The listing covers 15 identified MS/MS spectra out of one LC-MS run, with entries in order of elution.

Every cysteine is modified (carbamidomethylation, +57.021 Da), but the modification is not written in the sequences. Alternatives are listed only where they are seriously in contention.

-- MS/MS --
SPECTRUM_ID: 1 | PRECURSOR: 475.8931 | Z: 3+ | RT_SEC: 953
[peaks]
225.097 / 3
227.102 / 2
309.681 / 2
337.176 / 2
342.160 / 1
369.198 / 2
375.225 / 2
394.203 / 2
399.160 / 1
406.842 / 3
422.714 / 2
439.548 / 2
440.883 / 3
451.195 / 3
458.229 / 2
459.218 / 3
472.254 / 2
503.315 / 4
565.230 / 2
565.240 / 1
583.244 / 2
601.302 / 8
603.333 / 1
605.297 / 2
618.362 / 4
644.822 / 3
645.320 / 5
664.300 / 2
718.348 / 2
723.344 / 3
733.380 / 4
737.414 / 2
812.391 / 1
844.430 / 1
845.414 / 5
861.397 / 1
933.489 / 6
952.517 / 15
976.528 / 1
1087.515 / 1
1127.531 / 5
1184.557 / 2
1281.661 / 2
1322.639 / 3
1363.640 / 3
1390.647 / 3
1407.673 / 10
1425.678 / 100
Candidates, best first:
* HSPENQDDSIRK (prob. 90%)
Neutral mass: 1424.657 Da
Fragment ions: 1425.678 [p], 601.302 [y10++], 733.380 [y6], 618.362 [y5], 451.195 [b4], 225.097 [b2], 644.822 [y11++], 309.681 [y5++], 422.714 [y7-NH3++], 1184.557 [y10-NH3], 565.240 [b5], 844.430 [y7-NH3], 1087.515 [y9-NH3]

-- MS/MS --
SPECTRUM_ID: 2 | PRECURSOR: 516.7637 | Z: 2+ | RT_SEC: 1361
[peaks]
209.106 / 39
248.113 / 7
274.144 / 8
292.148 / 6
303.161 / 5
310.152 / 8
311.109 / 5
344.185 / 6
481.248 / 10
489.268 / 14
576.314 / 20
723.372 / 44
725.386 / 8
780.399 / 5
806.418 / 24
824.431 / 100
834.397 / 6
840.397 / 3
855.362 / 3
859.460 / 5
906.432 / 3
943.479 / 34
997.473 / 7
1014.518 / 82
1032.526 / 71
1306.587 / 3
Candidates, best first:
* AHTFSQSVR (prob. 99%)
Neutral mass: 1031.513 Da
Fragment ions: 824.431 [y7], 1032.526 [p], 723.372 [y6], 209.106 [b2], 943.479 [y8-H2O], 806.418 [y7-H2O], 576.314 [y5], 481.248 [y8++], 310.152 [b3], 840.397 [b8-H2O]

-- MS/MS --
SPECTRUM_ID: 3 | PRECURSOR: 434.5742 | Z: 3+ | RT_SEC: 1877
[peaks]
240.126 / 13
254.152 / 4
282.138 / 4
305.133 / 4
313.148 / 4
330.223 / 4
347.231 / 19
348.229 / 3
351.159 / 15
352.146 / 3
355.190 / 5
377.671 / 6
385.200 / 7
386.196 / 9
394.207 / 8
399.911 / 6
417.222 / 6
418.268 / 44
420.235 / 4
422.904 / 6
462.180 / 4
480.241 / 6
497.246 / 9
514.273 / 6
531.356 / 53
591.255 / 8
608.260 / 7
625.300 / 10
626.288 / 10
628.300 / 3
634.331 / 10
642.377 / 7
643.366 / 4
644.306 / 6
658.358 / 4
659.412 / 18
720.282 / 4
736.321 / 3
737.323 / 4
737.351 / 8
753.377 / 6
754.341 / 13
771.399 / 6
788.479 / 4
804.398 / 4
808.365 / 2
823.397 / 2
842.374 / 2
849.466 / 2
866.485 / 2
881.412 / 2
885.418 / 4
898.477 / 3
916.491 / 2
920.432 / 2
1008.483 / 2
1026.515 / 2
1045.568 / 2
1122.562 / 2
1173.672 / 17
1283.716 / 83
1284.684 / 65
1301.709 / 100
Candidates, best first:
* QKEQEQIASLK (prob. 99%)
Neutral mass: 1300.701 Da
Fragment ions: 1301.709 [p], 531.356 [y5], 418.268 [y4], 347.231 [y3], 659.412 [y6], 1173.672 [y10], 754.341 [b6-NH3], 626.288 [b5-NH3], 625.300 [b5-H2O], 497.246 [b4-NH3], 642.377 [y6-NH3], 377.671 [b6-NH3++], 514.273 [y9-H2O++], 313.148 [b5-H2O++], 1045.568 [y9]

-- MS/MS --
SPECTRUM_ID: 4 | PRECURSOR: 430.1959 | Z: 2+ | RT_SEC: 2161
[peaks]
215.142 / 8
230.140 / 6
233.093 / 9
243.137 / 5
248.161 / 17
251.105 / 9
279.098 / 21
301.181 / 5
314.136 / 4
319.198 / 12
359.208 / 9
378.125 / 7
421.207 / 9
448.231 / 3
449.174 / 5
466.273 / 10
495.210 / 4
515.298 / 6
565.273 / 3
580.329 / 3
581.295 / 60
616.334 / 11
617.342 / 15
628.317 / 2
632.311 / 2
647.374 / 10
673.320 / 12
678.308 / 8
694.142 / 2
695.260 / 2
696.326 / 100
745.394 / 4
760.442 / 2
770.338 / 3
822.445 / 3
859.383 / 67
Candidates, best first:
* YDDFATK (prob. 99%)
Neutral mass: 858.377 Da
Fragment ions: 696.326 [y6], 859.383 [p], 581.295 [y5], 279.098 [b2], 248.161 [y2], 319.198 [y3], 466.273 [y4], 251.105 [a2], 678.308 [y6-H2O]

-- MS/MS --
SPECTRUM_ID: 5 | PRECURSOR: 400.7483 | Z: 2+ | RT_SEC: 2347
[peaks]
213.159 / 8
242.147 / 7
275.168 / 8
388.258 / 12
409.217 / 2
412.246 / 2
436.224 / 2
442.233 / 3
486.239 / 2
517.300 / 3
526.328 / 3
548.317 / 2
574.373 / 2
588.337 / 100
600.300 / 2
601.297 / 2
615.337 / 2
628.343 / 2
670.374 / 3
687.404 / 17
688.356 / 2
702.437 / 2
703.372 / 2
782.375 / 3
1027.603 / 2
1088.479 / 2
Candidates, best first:
* IVAELQK (prob. 99%)
Neutral mass: 799.482 Da
Fragment ions: 588.337 [y5], 687.404 [y6], 388.258 [y3], 275.168 [y2], 213.159 [b2], 442.233 [internal-AELQ], 670.374 [y6-NH3], 517.300 [y4], 526.328 [b5]

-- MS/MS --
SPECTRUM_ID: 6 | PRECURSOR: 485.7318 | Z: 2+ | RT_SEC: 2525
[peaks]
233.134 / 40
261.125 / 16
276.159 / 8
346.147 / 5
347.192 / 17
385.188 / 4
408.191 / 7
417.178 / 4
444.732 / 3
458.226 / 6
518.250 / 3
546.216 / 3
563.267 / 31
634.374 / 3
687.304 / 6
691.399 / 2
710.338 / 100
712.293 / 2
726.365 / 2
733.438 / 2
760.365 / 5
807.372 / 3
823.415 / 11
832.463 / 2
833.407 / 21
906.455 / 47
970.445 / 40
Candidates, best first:
* M(ox)IFSEAEK (prob. 99%)
Neutral mass: 969.449 Da
Fragment ions: 710.338 [y6], 233.134 [a2], 563.267 [y5], 347.192 [y3], 261.125 [b2], 823.415 [y7], 276.159 [y2], 408.191 [b3], 458.226 [y4-H2O]

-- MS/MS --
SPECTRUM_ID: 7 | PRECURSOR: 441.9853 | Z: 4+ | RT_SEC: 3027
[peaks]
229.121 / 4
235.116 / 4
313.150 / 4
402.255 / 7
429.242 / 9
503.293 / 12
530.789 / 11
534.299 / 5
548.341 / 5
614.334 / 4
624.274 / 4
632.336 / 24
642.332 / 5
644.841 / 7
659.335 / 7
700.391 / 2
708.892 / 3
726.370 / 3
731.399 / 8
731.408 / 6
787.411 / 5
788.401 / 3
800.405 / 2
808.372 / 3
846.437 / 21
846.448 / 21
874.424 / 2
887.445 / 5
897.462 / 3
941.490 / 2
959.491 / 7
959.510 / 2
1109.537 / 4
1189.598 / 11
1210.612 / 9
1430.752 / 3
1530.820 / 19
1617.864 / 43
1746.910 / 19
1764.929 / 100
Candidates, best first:
* FSNKVETIDVEEAKR (prob. 99%)
Neutral mass: 1763.912 Da
Fragment ions: 1764.929 [p], 1617.864 [y14], 632.336 [y5], 846.437 [y7], 1530.820 [y13], 503.293 [y4], 1189.598 [y10], 530.789 [y9++], 644.841 [y11++], 731.408 [y6], 614.334 [y5-H2O], 229.121 [internal-VE], 708.892 [y12++], 788.401 [b7-H2O], 800.405 [y14-H2O++], 941.490 [y8-H2O], 959.510 [y8]

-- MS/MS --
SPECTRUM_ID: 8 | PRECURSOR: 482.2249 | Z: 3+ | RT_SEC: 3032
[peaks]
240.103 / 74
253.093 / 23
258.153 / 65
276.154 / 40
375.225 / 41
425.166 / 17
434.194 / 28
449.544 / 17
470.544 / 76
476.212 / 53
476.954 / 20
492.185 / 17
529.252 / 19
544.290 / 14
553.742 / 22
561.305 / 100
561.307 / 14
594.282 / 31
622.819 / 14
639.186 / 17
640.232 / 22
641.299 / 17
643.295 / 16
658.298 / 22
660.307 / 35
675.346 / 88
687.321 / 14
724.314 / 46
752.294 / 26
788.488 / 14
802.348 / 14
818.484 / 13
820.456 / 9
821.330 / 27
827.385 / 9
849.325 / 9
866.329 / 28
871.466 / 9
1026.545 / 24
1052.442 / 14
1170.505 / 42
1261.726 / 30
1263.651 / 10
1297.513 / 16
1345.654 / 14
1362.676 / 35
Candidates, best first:
* EQDHM(ox)INWVEK (prob. 99%)
Neutral mass: 1443.653 Da
Fragment ions: 561.305 [y4], 675.346 [y5], 476.212 [p-H2O+++], 375.225 [y3], 276.154 [y2], 594.282 [y9++], 752.294 [b6-H2O], 492.185 [b4-H2O], 871.466 [y7-CH4SO]

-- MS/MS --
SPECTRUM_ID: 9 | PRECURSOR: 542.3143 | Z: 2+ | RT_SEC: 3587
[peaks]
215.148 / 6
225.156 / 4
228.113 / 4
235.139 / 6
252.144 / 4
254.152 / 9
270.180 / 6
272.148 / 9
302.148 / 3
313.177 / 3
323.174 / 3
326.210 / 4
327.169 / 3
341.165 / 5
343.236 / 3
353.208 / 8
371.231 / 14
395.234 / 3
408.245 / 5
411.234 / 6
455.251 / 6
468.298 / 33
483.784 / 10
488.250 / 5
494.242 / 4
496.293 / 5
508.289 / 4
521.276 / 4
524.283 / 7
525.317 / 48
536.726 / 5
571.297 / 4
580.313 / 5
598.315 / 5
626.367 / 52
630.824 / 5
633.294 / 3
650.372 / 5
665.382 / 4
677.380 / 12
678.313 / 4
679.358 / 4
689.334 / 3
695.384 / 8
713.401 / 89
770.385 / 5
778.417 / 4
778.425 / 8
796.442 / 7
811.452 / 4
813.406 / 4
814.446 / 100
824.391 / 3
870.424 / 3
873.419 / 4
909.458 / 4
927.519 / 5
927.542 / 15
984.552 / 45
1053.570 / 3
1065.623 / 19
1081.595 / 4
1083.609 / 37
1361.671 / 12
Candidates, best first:
* VGLTSTGPPVR (prob. 99%)
Neutral mass: 1082.614 Da
Fragment ions: 814.446 [y8], 713.401 [y7], 626.367 [y6], 525.317 [y5], 984.552 [y10], 468.298 [y4], 371.231 [b4], 796.442 [y8-H2O], 270.180 [b3], 508.289 [y5-NH3], 343.236 [a4]

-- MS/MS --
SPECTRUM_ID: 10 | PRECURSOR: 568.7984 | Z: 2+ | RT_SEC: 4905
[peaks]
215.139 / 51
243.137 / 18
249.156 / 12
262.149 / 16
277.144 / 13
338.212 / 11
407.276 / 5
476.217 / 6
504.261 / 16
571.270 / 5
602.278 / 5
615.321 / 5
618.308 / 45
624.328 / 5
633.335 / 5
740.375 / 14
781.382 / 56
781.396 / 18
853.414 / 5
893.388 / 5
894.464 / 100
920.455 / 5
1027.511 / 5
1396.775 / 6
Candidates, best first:
* EILYNLEDK (prob. 99%)
Neutral mass: 1135.582 Da
Fragment ions: 894.464 [y7], 781.382 [y6], 215.139 [a2], 618.308 [y5], 243.137 [b2], 504.261 [y4], 338.212 [b3-H2O], 615.321 [b5-H2O], 633.335 [b5]

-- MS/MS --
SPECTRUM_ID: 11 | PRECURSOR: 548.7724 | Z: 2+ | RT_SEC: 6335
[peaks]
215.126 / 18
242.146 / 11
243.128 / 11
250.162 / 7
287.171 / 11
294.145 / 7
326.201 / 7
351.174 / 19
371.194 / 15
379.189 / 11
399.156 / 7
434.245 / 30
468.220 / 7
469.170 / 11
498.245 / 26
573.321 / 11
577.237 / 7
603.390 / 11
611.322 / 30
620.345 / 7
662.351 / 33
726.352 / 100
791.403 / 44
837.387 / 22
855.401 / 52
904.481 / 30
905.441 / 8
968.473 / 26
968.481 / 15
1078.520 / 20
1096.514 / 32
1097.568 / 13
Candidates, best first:
* GALEDIFGM(ox)K (prob. 99%)
Neutral mass: 1095.530 Da
Fragment ions: 726.352 [y6], 855.401 [y7], 662.351 [y6-CH4SO], 611.322 [y5], 904.481 [y8-CH4SO], 498.245 [y4], 968.473 [y8], 837.387 [y7-H2O], 351.174 [y3], 371.194 [b4], 242.146 [b3], 287.171 [y3-CH4SO], 294.145 [y2]

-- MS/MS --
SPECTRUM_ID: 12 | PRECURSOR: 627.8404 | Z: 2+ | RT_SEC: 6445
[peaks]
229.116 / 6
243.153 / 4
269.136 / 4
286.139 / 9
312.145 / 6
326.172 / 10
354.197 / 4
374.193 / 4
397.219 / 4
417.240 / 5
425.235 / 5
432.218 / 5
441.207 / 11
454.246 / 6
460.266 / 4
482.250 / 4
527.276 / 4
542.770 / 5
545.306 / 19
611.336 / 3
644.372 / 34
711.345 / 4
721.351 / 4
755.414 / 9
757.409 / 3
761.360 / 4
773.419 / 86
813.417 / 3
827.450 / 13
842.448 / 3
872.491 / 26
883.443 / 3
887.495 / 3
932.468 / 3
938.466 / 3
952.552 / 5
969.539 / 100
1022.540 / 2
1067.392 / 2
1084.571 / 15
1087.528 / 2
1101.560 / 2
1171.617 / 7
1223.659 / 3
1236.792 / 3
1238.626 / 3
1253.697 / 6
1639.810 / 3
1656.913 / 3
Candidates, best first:
* GLDPVEVLQER (prob. 99%)
Neutral mass: 1253.666 Da
Fragment ions: 969.539 [y8], 773.419 [y6], 644.372 [y5], 872.491 [y7], 545.306 [y4], 1084.571 [y9], 326.172 [internal-LDP], 755.414 [y6-H2O], 286.139 [b3], 432.218 [y3]

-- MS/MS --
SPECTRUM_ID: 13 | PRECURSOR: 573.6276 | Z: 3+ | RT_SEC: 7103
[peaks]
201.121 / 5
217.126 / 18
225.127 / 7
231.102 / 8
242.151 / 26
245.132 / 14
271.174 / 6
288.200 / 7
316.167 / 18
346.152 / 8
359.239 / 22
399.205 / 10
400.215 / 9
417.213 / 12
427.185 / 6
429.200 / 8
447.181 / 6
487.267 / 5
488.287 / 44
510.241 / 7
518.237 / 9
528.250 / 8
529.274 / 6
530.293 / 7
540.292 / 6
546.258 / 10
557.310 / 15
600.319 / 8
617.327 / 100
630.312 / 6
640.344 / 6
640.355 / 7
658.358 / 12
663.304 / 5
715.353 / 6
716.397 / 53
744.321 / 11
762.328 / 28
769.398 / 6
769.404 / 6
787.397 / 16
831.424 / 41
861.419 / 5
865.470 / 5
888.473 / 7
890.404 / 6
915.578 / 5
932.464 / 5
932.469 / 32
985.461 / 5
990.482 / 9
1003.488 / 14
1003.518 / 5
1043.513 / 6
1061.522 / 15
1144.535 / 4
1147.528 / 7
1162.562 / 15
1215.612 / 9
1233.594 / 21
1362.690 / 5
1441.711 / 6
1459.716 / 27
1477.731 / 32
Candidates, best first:
* LQPFATETDVEEALR (prob. 99%)
Neutral mass: 1717.861 Da
Fragment ions: 617.327 [y5], 716.397 [y6], 488.287 [y4], 831.424 [y7], 932.469 [y8], 1477.731 [y13], 1459.716 [y13-H2O], 242.151 [b2], 359.239 [y3], 1233.594 [y11], 316.167 [internal-PFA], 787.397 [b7], 557.310 [b5], 1061.522 [y9], 1162.562 [y10], 1003.488 [b9], 417.213 [internal-PFAT], 658.358 [b6], 546.258 [internal-PFATE], 429.200 [internal-VEEA], 288.200 [y2], 225.127 [b2-NH3], 769.398 [b7-H2O], 540.292 [b5-NH3], 271.174 [y2-NH3], 640.344 [b6-H2O], 1043.513 [y9-H2O], 985.461 [b9-H2O], 1144.535 [y10-H2O]

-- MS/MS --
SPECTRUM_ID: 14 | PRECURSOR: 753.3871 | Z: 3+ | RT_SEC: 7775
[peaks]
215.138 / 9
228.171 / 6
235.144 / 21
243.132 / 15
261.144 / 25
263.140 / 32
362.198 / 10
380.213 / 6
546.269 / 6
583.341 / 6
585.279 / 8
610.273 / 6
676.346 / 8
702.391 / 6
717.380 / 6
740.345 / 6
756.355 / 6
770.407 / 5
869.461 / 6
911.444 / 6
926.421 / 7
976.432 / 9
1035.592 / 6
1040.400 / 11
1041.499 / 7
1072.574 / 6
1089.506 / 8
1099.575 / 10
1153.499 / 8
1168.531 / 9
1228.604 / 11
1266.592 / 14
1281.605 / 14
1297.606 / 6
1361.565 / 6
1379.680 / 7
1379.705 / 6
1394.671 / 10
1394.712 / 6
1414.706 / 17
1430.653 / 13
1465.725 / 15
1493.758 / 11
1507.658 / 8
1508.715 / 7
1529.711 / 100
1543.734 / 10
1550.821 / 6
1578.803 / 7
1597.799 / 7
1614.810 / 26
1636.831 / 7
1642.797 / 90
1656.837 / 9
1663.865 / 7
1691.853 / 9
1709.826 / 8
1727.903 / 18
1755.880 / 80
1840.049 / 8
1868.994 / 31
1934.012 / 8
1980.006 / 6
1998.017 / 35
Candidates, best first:
* VYVKPDM(ox)HLEGEDLLLEIE (prob. 90%)
Neutral mass: 2257.139 Da
Fragment ions: 1529.711 [b13], 1642.797 [b14], 1755.880 [b15], 1998.017 [b17], 263.140 [b2], 1868.994 [b16], 1614.810 [a14], 261.144 [y2], 235.144 [a2], 243.132 [y2-H2O], 1228.604 [b10], 1099.575 [b9], 1934.012 [b17-CH4SO], 1578.803 [b14-CH4SO], 1980.006 [b17-H2O], 756.355 [b13-H2O++], 610.273 [internal-PDM(ox)HL], 228.171 [internal-VK], 702.391 [b6]

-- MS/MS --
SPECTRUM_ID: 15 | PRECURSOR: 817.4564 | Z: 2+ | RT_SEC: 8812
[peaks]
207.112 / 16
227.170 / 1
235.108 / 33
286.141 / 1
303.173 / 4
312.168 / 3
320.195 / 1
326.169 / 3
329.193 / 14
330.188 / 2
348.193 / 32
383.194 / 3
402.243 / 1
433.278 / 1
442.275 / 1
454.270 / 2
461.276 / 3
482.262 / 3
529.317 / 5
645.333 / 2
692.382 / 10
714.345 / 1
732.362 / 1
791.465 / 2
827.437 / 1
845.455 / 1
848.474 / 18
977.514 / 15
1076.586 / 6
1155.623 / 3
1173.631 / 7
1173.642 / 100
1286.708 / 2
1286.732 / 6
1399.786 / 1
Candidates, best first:
* SFLLPVEGVYSIPGR (prob. 99%)
Neutral mass: 1632.898 Da
Fragment ions: 235.108 [b2], 348.193 [b3], 848.474 [y8], 207.112 [a2], 977.514 [y9], 329.193 [y3], 692.382 [y6], 1173.631 [y11], 1076.586 [y10], 529.317 [y5], 383.194 [internal-PVEG], 482.262 [internal-PVEGV], 312.168 [y3-NH3], 1155.623 [y11-H2O], 461.276 [b4], 330.188 [b3-H2O], 1286.708 [y12], 286.141 [internal-VEG], 442.275 [y4], 320.195 [a3], 1399.786 [y13]

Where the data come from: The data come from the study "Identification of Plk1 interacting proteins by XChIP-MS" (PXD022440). The material is from Xenopus laevis. The study asks which chromatin-bound and nuclear proteins interact with Polo-like kinase 1 during unperturbed DNA replication in Xenopus egg extracts. Sperm nuclei replicated in extract for 15 or 60 minutes were cross-linked, their chromatin was sheared, and it was immunoprecipitated with anti-Plk1 or pre-immune control serum before shotgun proteomics. Recorded for this sample: material: chromatin immunoprecipitate from sperm nuclei replicated in egg extract; extract: formaldehyde cross-linked chromatin immunoprecipitation, in-gel tryptic digest. Proteins were digested with trypsin. Measured on TripleTOF 4600.